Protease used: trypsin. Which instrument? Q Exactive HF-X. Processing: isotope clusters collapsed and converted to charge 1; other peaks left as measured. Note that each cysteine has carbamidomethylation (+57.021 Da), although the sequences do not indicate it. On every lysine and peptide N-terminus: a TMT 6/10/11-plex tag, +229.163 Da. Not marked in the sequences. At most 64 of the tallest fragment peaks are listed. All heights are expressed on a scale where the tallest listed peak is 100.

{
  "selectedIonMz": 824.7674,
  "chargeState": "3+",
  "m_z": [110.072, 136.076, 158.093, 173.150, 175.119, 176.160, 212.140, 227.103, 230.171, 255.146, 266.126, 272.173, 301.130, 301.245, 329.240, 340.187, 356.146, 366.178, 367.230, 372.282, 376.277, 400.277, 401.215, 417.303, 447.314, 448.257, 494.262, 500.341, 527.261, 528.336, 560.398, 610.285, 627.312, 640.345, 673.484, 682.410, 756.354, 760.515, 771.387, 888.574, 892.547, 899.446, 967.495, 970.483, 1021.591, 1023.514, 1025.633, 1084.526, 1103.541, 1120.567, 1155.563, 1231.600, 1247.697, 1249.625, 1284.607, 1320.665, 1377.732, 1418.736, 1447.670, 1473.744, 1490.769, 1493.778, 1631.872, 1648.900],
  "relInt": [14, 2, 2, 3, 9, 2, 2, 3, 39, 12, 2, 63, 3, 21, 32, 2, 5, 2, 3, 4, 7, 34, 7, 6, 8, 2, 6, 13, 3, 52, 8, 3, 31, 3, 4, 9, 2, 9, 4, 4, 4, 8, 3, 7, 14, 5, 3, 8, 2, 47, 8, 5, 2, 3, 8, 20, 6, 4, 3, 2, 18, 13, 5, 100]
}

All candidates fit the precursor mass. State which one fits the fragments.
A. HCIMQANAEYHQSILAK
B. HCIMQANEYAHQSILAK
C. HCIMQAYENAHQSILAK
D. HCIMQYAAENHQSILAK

Candidate A.

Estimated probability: 99%
Identified fragments: 230.171 -> tag ion, 110.072 -> imm. H, 760.515 -> y(5), 447.314 -> y(2), 1155.563 -> b(8), 1284.607 -> b(9), 560.398 -> y(3), 1084.526 -> b(7), 899.446 -> b(5), 376.277 -> y(1), 970.483 -> b(6), 771.387 -> b(4), 888.574 -> y(6), 673.484 -> y(4), 1447.670 -> b(10), 640.345 -> b(3), 367.230 -> b(1), 527.261 -> b(2), 1025.633 -> y(7), 136.076 -> imm. Y